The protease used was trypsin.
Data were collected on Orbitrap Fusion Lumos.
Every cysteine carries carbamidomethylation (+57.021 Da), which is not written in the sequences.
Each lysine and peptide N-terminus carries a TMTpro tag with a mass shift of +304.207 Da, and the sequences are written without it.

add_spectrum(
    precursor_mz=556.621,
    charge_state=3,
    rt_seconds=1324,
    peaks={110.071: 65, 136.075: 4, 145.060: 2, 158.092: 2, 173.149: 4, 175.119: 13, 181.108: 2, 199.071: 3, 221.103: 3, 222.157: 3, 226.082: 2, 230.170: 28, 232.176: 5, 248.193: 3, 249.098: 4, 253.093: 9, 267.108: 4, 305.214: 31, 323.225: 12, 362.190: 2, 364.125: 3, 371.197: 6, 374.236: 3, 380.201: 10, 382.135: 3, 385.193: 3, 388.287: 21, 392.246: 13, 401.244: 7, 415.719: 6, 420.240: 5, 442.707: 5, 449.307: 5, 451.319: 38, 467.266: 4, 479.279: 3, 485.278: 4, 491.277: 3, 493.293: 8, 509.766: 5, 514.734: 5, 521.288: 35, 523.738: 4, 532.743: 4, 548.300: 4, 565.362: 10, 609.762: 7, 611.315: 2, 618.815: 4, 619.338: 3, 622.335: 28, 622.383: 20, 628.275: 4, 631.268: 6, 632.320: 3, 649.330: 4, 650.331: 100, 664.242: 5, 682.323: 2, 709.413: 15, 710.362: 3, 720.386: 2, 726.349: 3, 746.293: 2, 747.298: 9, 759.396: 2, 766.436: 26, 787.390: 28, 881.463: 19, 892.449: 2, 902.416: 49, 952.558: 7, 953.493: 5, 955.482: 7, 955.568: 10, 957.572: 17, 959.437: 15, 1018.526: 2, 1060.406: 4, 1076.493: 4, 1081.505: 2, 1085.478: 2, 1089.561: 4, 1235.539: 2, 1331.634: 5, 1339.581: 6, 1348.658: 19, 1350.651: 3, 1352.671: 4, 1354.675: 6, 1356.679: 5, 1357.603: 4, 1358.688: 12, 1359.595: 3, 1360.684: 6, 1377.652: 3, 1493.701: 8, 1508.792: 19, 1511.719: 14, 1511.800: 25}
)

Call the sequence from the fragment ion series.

Converting the precursor at m/z 556.621 (3+) to neutral mass gives 1666.841 Da.

y series from the C-terminal end, starting value H2O + H+ (19.018):
y1 451.319: +432.301 = K(+304.21)
y2 565.362: +114.043 = N
y3 622.383: +57.021 = G
y4 709.413: +87.030 = S
y5 766.436: +57.023 = G
y6 881.463: +115.027 = a gap consistent with D
y7 1018.526: +137.063 = H
Beyond the last y ion, up to the whole peptide (MH+): 649.32 = a gap that this step does not resolve

The b series goes from the N-terminus, and its starting value is a proton (1.007):
b1 392.246: +391.239 = S with the terminal +304.21
b2 521.288: +129.042 = E
b3 650.331: +129.043 = E
b4 787.390: +137.059 = H
b5 902.416: +115.026 = a gap consistent with D
b6 959.437: +57.021 = G

Partial sequence: SEEH[115.026 Da]GSGNK.

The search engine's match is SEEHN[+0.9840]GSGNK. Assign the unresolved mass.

- N[+0.9840]: calculated 115.027, observed 115.026
Peptide mass: 1666.841 Da (calculated).

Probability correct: 99%
Annotation:
ion	m/z
y1+	451.319
y2+	565.362
y3+	622.383
y4+	709.413
y5+	766.436
y6+	881.463
y7+	1018.526
y7++	509.766
b1+	392.246
b2+	521.288
b3+	650.331
b4+	787.390
b5+	902.416
b6+	959.437
b7++	523.738
b3-H2O+	632.320
b4-H2O++	385.193
b5-H2O++	442.707
b7-H2O++	514.734
b8-H2O+	1085.478
a2+	493.293
a3+	622.335
a4+	759.396
int(GS)	145.060
int(EH-H2O)	249.098
int(HN[+0.9840])	253.093
int(EH)	267.108
int(EHN[+0.9840]-H2O)	364.125
int(EHN[+0.9840])	382.135
immonium H	110.071
intact tag	305.214